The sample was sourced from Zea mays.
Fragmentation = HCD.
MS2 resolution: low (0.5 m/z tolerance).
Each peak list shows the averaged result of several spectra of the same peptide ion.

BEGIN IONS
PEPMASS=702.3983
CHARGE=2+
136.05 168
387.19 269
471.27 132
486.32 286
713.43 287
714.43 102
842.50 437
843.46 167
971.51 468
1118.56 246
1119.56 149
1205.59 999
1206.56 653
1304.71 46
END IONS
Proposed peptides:
* VVSFEEQVVVIR: 0.99
Modifications: none; Elemental formula: C64H106N16O19; Theoretical neutral mass: 1402.7820 Da; Explained intensity: 93%; Order taken from the database: Q7-V8, V10-R12
What each peak is:
1205.59	y10
1206.56	y10 isotope
971.51	y8
842.50	y7
713.43	y6
486.32	y4
387.19	y3
1118.56	y9
843.46	y7 isotope
1119.56	y9 isotope
714.43	y6 isotope
1304.71	y11